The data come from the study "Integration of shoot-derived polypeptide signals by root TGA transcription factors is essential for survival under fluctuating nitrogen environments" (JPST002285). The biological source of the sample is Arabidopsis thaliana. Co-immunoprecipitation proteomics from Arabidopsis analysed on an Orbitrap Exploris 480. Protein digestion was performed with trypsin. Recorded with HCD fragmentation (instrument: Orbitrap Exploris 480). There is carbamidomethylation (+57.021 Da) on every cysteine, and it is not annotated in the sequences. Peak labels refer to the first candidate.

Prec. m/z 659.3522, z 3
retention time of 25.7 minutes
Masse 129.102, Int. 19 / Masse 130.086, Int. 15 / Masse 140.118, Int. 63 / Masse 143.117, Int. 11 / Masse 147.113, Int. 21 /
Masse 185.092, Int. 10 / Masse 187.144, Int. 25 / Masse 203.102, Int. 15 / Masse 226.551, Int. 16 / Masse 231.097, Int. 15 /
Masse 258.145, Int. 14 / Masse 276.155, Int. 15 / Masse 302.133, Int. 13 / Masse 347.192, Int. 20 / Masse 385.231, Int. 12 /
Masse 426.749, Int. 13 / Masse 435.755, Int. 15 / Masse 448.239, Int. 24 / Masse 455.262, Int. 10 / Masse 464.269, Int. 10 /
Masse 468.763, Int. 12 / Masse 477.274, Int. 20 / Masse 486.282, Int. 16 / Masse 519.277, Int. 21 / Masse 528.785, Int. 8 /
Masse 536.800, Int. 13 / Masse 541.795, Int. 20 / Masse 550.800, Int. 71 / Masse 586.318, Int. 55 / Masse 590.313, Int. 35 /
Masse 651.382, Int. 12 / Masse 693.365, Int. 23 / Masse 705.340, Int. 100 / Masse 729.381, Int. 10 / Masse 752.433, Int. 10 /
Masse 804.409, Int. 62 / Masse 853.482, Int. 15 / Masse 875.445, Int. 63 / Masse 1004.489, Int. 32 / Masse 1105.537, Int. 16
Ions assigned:
- y1, 147.11
- y2, 276.16
- y5, 590.31
- y6, 705.34
- y7, 804.41
- y8, 875.45
- y1-H2O, 129.10
- y1-NH3, 130.09
- y2-H2O, 258.15
- y10-NH3++, 528.79
Interpretation: AFEKIAENVVAVDGEKEK 90%
Share of listed intensity explained: 36%
Precursor neutral mass: 1975.035 Da
Stretches of unproven order: A1-V10, G14-K16